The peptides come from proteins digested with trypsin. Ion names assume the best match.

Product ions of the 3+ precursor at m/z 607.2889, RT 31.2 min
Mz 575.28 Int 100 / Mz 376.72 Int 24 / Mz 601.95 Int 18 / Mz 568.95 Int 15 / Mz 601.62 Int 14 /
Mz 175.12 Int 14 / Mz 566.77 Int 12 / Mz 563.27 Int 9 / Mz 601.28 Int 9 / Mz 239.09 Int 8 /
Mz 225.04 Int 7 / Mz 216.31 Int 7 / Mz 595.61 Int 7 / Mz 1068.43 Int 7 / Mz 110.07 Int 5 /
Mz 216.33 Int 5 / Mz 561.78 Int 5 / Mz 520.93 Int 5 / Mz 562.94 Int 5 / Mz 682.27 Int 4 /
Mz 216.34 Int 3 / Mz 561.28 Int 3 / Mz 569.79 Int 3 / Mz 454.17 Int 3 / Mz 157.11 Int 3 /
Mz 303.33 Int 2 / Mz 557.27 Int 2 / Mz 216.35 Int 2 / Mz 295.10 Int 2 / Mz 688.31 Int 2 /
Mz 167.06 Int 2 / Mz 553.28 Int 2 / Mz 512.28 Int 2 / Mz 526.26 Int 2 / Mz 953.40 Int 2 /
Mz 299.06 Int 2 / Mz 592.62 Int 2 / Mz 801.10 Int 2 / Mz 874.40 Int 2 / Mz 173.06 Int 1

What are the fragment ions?
175.12 -> y1 | 376.72 -> y6²⁺ | 512.28 -> y8²⁺ | 569.79 -> y9²⁺ | 520.93 -> y13³⁺ | 568.95 -> y15³⁺ | 173.06 -> b2 | 454.17 -> b5 | 682.27 -> b7 | 953.40 -> b9 | 1068.43 -> b10 | 688.31 -> b13²⁺ | 157.11 -> y1-H2O | 561.28 -> y9-NH3²⁺ | 601.28 -> precursor-H2O³⁺ | 601.62 -> precursor-NH3³⁺ | 110.07 -> imm(H) | 601.95 -> precursor-NH3³⁺ iso1

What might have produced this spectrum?
N(+0.98)GSGHIDDRDHLGNRR [0.98]